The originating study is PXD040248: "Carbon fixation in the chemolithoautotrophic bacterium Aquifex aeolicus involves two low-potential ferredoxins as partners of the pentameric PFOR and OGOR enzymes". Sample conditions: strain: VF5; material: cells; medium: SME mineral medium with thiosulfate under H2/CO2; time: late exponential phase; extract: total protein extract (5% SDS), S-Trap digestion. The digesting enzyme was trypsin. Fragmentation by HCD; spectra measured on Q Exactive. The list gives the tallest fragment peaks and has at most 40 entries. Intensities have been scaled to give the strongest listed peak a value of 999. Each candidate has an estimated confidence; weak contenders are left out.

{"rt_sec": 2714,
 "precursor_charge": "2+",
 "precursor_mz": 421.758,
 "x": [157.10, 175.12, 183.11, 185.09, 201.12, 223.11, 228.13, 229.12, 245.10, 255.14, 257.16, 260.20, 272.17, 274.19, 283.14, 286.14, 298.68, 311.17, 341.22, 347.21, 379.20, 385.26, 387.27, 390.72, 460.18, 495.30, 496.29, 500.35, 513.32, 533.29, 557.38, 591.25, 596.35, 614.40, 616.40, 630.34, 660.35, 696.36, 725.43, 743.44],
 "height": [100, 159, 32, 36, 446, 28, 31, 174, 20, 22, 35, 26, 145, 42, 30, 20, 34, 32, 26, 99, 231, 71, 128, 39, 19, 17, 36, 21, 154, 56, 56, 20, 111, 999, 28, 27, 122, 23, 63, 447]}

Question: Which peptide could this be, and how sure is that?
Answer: VEGGIIVR
Estimated probability: 0.99
Lower-ranked matches: -

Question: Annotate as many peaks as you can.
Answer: y6 at 614.40, y7 at 743.44, a2 at 201.12, b2 at 229.12, y1 at 175.12, y3 at 387.27, y7-H2O at 725.43, y5 at 557.38, y2 at 274.19, y2-NH3 at 257.16, int GGI at 228.13, int GGII at 341.22, y4 at 500.35, b3 at 286.14
Likely interfering peptide: SPM(ox)QIPR (2+, m/z 422.72): b2 at 185.09, y2 at 272.17, y3 at 385.26, b4 at 460.18, y4 at 513.32, y5 at 660.35